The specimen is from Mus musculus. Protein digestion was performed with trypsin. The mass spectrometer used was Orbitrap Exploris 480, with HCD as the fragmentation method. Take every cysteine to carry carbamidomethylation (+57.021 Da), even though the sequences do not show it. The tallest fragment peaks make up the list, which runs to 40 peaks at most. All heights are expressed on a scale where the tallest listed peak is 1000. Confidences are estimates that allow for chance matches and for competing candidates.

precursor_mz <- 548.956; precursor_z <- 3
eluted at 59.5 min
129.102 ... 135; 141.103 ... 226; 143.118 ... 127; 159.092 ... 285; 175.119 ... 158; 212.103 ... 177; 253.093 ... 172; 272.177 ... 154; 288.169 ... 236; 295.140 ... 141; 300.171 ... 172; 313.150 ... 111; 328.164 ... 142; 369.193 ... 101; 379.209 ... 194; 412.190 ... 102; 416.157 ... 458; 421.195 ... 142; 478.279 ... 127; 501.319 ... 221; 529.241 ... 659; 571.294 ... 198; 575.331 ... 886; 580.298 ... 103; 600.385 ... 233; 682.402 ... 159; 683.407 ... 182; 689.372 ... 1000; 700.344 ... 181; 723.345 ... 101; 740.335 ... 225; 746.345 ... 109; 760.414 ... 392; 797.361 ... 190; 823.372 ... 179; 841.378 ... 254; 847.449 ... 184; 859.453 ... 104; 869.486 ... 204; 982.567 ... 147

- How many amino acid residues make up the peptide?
  The peptide has 14 residues.

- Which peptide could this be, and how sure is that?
  IWSVPNTSCVQVVR (confidence 0.99)

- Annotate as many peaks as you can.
  175.119 y1+ +R; 501.319 y4+ +QVV; 600.385 y5+ +V; 760.414 y6+ +C; 847.449 y7+ +S; 580.298 y10++ +PNT; 300.171 b2+ +IW; 571.294 y10-H2O++; 369.193 b3-H2O+; 272.177 a2+; 295.140 PNT-H2O internal; 313.150 PNT internal; 159.092 Imm-W

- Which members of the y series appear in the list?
  y1, y4, y5, y6, y7 and y10.

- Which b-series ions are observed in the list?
  b2.

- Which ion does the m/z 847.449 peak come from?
  m/z 847.449 is due to y7+, that is, the last 7 residues (SCVQVVR), charge 1+.

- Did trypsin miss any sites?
  No missed sites.